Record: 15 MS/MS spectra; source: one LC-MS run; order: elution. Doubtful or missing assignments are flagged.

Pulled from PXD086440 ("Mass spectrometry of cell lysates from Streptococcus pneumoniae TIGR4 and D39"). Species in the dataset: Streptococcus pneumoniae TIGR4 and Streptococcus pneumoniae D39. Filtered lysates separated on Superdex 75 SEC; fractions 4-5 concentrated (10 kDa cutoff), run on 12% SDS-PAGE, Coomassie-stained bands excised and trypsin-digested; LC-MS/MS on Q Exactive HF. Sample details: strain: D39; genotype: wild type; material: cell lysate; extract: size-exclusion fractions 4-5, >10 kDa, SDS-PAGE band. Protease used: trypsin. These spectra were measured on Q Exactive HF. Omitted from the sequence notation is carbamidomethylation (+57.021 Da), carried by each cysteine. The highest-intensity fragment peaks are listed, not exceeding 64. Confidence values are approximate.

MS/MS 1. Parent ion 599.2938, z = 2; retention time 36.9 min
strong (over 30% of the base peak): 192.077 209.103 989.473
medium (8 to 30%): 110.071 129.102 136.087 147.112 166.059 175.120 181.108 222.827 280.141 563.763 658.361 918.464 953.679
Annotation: 175.120: y1 +R, 658.361: y5, 918.464: y7 +EM, 989.473: y8 +A, 209.103: b2 +AH, 280.141: b3 +A, 181.108: a2, 110.071: imm. H
Proposed peptide: AHAEMQNIQR (fairly high, 90%)
Modified residues: none
Precursor mass error: +0.8 ppm
Cleavages seen: 4 of 9

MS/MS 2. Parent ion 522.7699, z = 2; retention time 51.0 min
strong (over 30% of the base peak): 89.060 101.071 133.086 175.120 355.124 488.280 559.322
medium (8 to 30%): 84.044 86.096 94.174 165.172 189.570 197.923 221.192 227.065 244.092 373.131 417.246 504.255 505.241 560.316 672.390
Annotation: 175.120: y1 +R, 417.246: y3 +LE, 488.280: y4 +A, 559.322: y5 +A, 373.131: b3 +EDQ, 227.065: b2-H2O, 355.124: b3-H2O, 244.092: int. DQ, 84.044: imm. E-H2O, 86.096: imm. L/I, 101.071: imm. Q
Proposed peptide: EDQIAALER (high, 99%)
Modified residues: none
Precursor mass error: +0.5 ppm
Cleavages seen: 5 of 8

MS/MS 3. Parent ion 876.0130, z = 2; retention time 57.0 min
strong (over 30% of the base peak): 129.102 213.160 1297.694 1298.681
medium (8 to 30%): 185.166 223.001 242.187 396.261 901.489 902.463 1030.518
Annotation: 901.489: y11, 1030.518: y12 +E, 1297.694: y15 +PAV, 213.160: b2 +VL, 185.166: a2, 242.187: int. LK, 396.261: int. KPAV
Proposed peptide: VLLKPAVEGSGVAAGGAVR (low, 60%)

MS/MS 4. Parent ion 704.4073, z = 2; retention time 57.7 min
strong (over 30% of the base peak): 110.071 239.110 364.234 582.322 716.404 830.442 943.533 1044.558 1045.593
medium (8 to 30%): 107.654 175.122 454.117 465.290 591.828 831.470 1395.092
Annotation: 175.122: y1 +R, 716.404: y8, 830.442: y9 +N, 943.533: y10 +L, 364.234: b3 +LLH, 465.290: b4 +T, 582.322: y12-H2O(2+), 110.071: imm. H
Proposed peptide: LLHTLNGSGLAVGR (fairly high, 90%)
Modified residues: none
Precursor mass error: +0.5 ppm
Cleavages seen: 5 of 13

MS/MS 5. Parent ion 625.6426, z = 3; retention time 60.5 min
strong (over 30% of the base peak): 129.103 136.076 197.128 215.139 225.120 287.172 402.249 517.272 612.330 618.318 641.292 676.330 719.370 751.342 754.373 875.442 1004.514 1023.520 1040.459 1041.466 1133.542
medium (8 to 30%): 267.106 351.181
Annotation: 676.330: y6, 641.292: b5, 754.373: b6 +L, 129.103: y1-H2O, 287.172: y3-CH4SO, 1023.520: b9-H2O, 136.076: imm. Y
Proposed peptide: KYEGYLVSTGTPLDGM(ox)K (low, 60%)
Probable second peptide in the scan: ELSYLHEEGVTTDNLR (3+), giving 517.272: y4, 618.318: y5, 719.370: y6, 1133.542: y10

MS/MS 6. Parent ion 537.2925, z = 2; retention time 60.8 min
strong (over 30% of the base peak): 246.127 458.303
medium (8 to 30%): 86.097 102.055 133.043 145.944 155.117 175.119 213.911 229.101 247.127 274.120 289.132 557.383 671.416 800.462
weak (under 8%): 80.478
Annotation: 175.119: y1 +R, 458.303: y4 +GLL, 557.383: y5 +V, 671.416: y6 +N, 800.462: y7 +E, 274.120: b2 +CL, 133.043: a1, 246.127: a2, 86.097: imm. L/I, 102.055: imm. E
Proposed peptide: CLENVGLLR (high, 99%)
Modified residues: only the fixed ones
Precursor mass error: +0.5 ppm
Cleavages seen: 5 of 8

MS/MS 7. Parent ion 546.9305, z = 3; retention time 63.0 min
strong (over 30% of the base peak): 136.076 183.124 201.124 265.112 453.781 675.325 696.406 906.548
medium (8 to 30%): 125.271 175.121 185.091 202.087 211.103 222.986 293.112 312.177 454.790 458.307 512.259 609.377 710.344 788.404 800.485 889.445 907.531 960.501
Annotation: 175.121: y1 +R, 312.177: y2 +H, 512.259: y4 +AE, 675.325: y5 +Y, 788.404: y6 +L, 889.445: y7 +T, 960.501: y8 +A, 293.112: b2 +YE, 136.076: imm. Y
Proposed peptide: YEGTDLATLYAEHR (high, 99%)
Modified residues: none
Precursor mass error: +0.7 ppm
Cleavages seen: 8 of 13

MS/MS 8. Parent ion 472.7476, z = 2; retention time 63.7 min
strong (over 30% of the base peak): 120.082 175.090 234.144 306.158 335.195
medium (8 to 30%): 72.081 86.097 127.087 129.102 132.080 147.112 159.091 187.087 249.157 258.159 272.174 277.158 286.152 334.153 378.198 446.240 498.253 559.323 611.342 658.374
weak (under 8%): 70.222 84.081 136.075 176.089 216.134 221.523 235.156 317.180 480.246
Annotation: 147.112: y1 +K, 234.144: y2 +S, 335.195: y3 +T, 498.253: y4 +Y, 611.342: y5 +I, 334.153: b2 +FW, 129.102: y1-H2O, 216.134: y2-H2O, 317.180: y3-H2O, 480.246: y4-H2O, 306.158: a2, 378.198: int. IYT, 84.081: imm. K-NH3, 86.097: imm. L/I, 120.082: imm. F, 136.075: imm. Y, 159.091: imm. W
Proposed peptide: FWIYTSK (high, 99%)
Modified residues: none
Precursor mass error: +0.3 ppm
Cleavages seen: 5 of 6

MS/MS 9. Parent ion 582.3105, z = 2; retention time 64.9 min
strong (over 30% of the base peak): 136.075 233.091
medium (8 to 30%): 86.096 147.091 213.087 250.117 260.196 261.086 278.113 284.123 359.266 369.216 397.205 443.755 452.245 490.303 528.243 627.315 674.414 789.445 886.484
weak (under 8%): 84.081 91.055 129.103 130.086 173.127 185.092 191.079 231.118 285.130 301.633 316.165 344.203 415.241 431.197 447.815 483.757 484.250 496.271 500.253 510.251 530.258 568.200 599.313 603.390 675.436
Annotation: 260.196: y2 +IK, 359.266: y3 +V, 490.303: y4 +M, 603.390: y5 +I, 674.414: y6 +A, 789.445: y7 +D, 443.755: y8(2+) +P, 278.113: b2 +YN, 129.103: y1-H2O, 130.086: y1-NH3, 261.086: b2-NH3, 250.117: a2, 185.092: int. PD-CO, 213.087: int. PD, 284.123: int. PDA, 316.165: int. AIM, 397.205: int. PDAI, 431.197: int. DAIM, 528.243: int. PDAIM, 627.315: int. PDAIMV, 84.081: imm. K-NH3, 86.096: imm. L/I, 136.075: imm. Y
Proposed peptide: YNPDAIMVIK (high, 99%)
Modified residues: none
Precursor mass error: +0.7 ppm
Cleavages seen: 7 of 9

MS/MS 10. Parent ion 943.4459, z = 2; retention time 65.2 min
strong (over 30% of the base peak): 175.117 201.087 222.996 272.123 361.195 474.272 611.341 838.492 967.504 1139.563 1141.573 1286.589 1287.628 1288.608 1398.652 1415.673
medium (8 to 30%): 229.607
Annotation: 175.117: y1 +R, 361.195: y2 +W, 474.272: y3 +I, 611.341: y4 +H, 967.504: y7 +EQV, 1139.563: y9 +GD, 201.087: b2 +AE, 272.123: b3 +A
Proposed peptide: AEAAEQFGDEQVHIWR (fairly high, 90%)
Modified residues: none
Precursor mass error: +0.9 ppm
Cleavages seen: 8 of 15

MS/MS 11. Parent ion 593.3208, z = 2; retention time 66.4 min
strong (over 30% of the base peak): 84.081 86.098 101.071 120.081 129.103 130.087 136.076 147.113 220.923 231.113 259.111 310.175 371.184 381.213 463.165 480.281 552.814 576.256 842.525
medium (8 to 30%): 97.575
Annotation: 147.113: y1 +K, 310.175: y2 +Y, 381.213: y3 +A, 480.281: y4 +V, 129.103: y1-H2O, 130.087: y1-NH3, 259.111: b2-NH3, 463.165: b4-NH3, 576.256: b5-NH3, 101.071: a1, 84.081: imm. K-NH3, 86.098: imm. L/I, 120.081: imm. F, 136.076: imm. Y
Proposed peptide: QFGM(ox)LIVAYK (fairly high, 90%)
Modified residues: oxidation on M4
Precursor mass error: +0.6 ppm
Cleavages seen: 4 of 9

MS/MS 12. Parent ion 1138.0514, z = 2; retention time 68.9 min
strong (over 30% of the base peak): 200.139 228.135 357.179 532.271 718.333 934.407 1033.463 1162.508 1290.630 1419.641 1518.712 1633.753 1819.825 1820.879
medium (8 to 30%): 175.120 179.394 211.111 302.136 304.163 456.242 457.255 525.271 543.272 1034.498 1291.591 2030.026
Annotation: 175.120: y1 +R, 304.163: y2 +E, 532.271: y4 +VE, 718.333: y6 +AD, 934.407: y8 +TD, 1033.463: y9 +V, 1162.508: y10 +E, 1290.630: y11 +K, 1419.641: y12 +E, 1518.712: y13 +V, 1633.753: y14 +D, 1819.825: y16 +SV, 228.135: b2 +NL, 357.179: b3 +E, 456.242: b4 +V, 543.272: b5 +S, 211.111: b2-NH3, 525.271: b5-H2O, 200.139: a2, 302.136: int. SVD
Proposed peptide: NLEVSVDVEKEVTDADVEER (high, 99%)
Modified residues: none
Precursor mass error: +0.8 ppm
Cleavages seen: 15 of 19

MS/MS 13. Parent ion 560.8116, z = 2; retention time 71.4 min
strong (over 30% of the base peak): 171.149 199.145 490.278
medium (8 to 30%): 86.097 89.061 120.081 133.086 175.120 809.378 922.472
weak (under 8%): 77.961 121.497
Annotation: 175.120: y1 +R, 490.278: y4 +PAF, 922.472: y8, 199.145: b2 +VV, 171.149: a2, 86.097: imm. L/I, 120.081: imm. F
Proposed peptide: VVLGFDPAFR (fairly high, 90%)
Modified residues: none
Precursor mass error: +0.9 ppm
Cleavages seen: 3 of 9

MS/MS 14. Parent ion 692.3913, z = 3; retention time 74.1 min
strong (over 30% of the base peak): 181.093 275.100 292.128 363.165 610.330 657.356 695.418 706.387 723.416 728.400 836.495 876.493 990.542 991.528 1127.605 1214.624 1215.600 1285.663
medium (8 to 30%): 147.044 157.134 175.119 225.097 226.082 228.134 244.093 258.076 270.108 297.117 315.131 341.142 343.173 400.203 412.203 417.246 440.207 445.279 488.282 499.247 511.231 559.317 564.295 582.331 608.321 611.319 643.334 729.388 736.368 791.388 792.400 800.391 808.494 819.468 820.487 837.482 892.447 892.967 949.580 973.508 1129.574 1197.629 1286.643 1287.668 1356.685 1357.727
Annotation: 445.279: y5, 657.356: y7 +PD, 728.400: y8 +A, 343.173: b3 +RAD, 610.330: b6 +GPL, 723.416: b7 +I, 836.495: b8 +I, 949.580: b9 +L, 706.387: b7-NH3, 819.468: b8-NH3, 695.418: a7, 228.134: int. GAV, 244.093: int. ADG, 270.108: int. DGP
Proposed peptide: RADGPLIILNGNLAPDGAVAK (fairly high, 90%)
Modified residues: none
Precursor mass error: -0.7 ppm
Cleavages seen: 8 of 20
Probable second peptide in the scan: YQAIENAASHNGIFAALER (3+), giving 175.119: y1, 292.128: b2, 363.165: b3, 417.246: y3, 488.282: y4, 559.317: y5, 876.493: y8, 990.542: y9, 1214.624: y11, 1285.663: y12

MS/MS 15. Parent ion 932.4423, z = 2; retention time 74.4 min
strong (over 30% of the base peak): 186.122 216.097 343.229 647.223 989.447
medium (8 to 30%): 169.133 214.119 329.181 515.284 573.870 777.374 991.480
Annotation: 343.229: y3 +PVK, 515.284: y5 +GD, 777.374: y7 +FD, 989.447: y9 +PD, 214.119: b2 +NV, 186.122: a2, 216.097: int. TN, 329.181: int. TNL, 647.223: int. PDFDGD
Proposed peptide: NVTNLFADPDFDGDPVK (fairly high, 90%)
Modified residues: none
Precursor mass error: +0.7 ppm
Cleavages seen: 5 of 16